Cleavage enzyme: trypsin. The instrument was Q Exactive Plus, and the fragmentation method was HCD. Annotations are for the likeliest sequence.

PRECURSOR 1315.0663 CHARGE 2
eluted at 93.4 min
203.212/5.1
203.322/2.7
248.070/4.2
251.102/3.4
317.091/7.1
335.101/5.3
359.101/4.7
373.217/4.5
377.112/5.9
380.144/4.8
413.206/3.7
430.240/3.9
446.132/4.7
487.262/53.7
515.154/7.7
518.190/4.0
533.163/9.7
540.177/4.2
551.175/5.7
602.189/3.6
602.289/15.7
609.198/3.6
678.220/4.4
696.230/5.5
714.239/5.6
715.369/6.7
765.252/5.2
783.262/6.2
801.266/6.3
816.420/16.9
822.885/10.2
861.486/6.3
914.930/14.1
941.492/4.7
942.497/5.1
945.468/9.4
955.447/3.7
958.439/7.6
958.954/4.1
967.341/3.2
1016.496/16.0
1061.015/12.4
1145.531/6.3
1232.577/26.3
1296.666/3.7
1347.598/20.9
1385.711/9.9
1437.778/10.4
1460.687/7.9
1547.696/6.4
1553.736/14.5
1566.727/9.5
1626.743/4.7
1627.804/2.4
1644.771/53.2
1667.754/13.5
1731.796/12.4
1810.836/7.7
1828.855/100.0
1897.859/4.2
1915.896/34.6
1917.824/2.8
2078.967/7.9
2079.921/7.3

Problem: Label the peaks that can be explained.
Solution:
y3	373.217
y4	430.240
y5	487.262
y6	602.289
y7	715.369
y8	816.420
y9	945.468
y10	1016.496
y11	1145.531
y12	1232.577
y13	1347.598
y14	1460.687
y15	1547.696
y16	1644.771
y16(2+)	822.885
y17	1731.796
y18	1828.855
y18(2+)	914.930
y19	1915.896
y19(2+)	958.439
y20	2078.967
b3	335.101
b5	551.175
b6	714.239
b7	801.266
y16-18	1626.743
y18-18	1810.836
y19-18	1897.859
b3-18	317.091
b5-18	533.163
b6-18	696.230
b7-18	783.262
b9-18	967.341
int. SC[+57.0215]	248.070
int. YS	251.102
int. C[+57.0215]SE-18	359.101
int. C[+57.0215]SE	377.112
int. SEY	380.144
int. C[+57.0215]SEY	540.177

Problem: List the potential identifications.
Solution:
1. SSC[+57.0215]SEYSPSPSLDSEAETLDGGPTR - confident

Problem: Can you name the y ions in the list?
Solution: y3, y4, y5, y6, y7, y8, y9, y10, y11, y12, y13, y14, y15, y16, y17, y18, y19 and y20.